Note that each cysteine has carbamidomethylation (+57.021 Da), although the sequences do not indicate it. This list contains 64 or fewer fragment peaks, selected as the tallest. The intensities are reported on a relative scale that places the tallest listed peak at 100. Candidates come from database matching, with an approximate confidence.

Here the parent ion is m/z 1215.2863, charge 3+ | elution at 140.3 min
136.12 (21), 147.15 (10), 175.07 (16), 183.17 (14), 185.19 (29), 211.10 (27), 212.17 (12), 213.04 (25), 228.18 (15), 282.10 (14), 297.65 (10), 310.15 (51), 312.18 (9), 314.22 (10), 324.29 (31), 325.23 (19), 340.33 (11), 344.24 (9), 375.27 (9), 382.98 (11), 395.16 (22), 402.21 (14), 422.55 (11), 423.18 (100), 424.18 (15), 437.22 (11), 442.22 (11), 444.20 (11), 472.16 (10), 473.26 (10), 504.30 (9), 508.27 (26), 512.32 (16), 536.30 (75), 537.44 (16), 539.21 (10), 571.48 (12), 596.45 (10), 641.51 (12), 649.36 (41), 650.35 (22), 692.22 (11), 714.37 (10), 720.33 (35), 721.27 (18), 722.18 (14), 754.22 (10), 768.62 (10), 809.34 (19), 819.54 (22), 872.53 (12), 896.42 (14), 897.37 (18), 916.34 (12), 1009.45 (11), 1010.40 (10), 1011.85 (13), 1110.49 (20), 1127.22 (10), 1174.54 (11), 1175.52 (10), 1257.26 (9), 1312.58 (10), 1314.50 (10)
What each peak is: 175.07 [y1]; 213.04 [b2]; 282.10 [a3]; 310.15 [b3]; 375.27 [y3]; 395.16 [a4]; 423.18 [b4]; 424.18 [b4 M+1]; 508.27 [a5]; 512.32 [y4]; 536.30 [b5]; 537.44 [b5 M+1]; 649.36 [b6]; 650.35 [b6 M+1]; 720.33 [b7]; 721.27 [b7 M+1]; 809.34 [y7]; 819.54 [b8]; 896.42 [y8]; 1009.45 [y9]; 1110.49 [y10]
Likeliest peptide: [+26.0157]-DAPLLIAVTVLTSM[+15.9949]ETSDLHDLGVTLSPAEHAER
Estimated confidence: weak, 40%
Next best: other [weak, 60%]
Neutral mass: 3642.837 Da

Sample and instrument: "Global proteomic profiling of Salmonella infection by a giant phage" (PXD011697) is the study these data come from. Experimental condition: organism: Salmonella enterica serovar Typhimurium; material: cells; medium: M9CA medium with glucose. enzyme=trypsin. Measurements were performed with Orbitrap Fusion Lumos as the instrument. Fragment masses are of low resolution, good to about 0.5 m/z.